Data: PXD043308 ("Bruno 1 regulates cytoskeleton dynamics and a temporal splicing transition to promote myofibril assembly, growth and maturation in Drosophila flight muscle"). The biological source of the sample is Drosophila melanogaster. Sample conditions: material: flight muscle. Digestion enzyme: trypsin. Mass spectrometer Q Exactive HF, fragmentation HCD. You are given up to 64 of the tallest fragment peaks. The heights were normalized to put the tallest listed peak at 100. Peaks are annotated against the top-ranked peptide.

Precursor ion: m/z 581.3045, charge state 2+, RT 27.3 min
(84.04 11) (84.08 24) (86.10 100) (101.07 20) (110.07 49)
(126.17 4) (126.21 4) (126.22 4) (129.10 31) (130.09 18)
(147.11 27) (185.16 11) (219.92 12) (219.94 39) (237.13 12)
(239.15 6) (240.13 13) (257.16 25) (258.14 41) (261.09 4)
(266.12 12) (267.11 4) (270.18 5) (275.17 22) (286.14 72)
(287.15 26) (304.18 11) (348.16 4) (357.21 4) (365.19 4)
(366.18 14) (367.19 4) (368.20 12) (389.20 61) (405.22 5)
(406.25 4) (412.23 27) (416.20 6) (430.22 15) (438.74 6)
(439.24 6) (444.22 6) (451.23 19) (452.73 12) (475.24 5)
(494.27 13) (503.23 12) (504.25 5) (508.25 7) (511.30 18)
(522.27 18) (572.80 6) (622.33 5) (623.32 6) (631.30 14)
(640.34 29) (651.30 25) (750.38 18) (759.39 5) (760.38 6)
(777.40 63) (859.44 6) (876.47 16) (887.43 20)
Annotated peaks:
147.11: y(1) +K
275.17: y(2) +Q
412.23: y(3) +H
511.30: y(4) +V
640.34: y(5) +E
777.40: y(6) +H
389.20: y(6)++
876.47: y(7) +V
438.74: y(7)++
286.14: b(3) +GDL
522.27: b(5) +VH
651.30: b(6) +E
750.38: b(7) +V
887.43: b(8) +H
444.22: b(8)++
508.25: b(9)++ +Q
129.10: y(1)-H2O
130.09: y(1)-NH3
257.16: y(2)-H2O
494.27: y(4)-NH3
622.33: y(5)-H2O
623.32: y(5)-NH3
759.39: y(6)-H2O
760.38: y(6)-NH3
859.44: y(7)-NH3
430.22: y(7)-NH3++
367.19: b(4)-H2O
504.25: b(5)-H2O
258.14: a(3)
572.80: prec-NH3++
237.13: internal-VH
266.12: internal-HQ
267.11: internal-HE
348.16: internal-VHE-H2O
365.19: internal-VHQ
366.18: internal-VHE
503.23: internal-HEVH
84.04: imm. E-H2O
84.08: imm. K-NH3
86.10: imm. L/I
101.07: imm. Q
110.07: imm. H
439.24: y(7)++ iso1
First choice: GDLVHEVHQK (confident)
Modified residues: none
Precursor mass error: +0.5 ppm
Intensity explained: 80%
Protein match: Alpha-mannosidase (LManII, Q8IPB7)
Location: 679-688
Protein's organism: Drosophila melanogaster
Neutral mass: 1160.594 Da